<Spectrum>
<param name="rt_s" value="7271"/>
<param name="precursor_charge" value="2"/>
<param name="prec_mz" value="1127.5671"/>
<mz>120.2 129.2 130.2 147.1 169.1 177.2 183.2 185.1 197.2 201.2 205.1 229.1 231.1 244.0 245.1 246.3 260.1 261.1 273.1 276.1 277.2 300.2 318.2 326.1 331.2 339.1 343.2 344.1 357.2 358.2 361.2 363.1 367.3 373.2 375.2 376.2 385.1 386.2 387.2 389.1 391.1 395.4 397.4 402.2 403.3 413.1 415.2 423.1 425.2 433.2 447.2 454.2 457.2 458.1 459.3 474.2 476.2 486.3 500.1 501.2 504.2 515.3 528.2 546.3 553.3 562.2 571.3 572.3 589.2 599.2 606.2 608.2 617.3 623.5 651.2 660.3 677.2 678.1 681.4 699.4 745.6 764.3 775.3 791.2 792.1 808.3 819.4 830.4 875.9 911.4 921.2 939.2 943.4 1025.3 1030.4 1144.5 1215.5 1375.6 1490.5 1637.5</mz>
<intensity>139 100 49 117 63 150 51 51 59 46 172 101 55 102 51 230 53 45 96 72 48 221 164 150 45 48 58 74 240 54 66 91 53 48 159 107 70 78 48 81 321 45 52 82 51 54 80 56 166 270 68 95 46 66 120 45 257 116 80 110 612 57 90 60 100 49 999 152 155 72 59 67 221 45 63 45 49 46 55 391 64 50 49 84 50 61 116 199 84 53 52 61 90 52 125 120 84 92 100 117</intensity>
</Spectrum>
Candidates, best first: {"GFLDAIFDC(cam)ANSLMKPVEVK": "99%"}
Mods: carbamidomethylation on C9
Explained intensity: 57%
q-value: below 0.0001
Residues the ladder does not order: G1-F2
Explained peaks:
y5 571.3
b5 504.2
y6 699.4
b4 433.2
a5 476.2
y3-H2O 357.2
y2 246.3
b6 617.3
b3-H2O 300.2
y7 830.4
b2 205.1
b3 318.2
y3 375.2
a6 589.2
y5 iso1 572.3
imm F 120.2
y9 1030.4
y10 1144.5
y1 147.1
y14++ 819.4
b5-H2O 486.3
y2-NH3 229.1
y13 1490.5
y5-H2O 553.3
y12 1375.6
y8 943.4
y15++ 875.9
y11 1215.5
b4-H2O 415.2
y11++ 608.2
y6-H2O 681.4
y16++ 911.4
b7 764.3
y4-NH3 457.2
y4 474.2

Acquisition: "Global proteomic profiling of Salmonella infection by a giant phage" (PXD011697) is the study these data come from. The material is from Salmonella phage SPN3US. Conditions of this sample: material: cells; medium: M9CA medium with glucose. For digestion, trypsin was used. Source instrument: Orbitrap Fusion Lumos. MS2 resolution: low (0.5 m/z tolerance).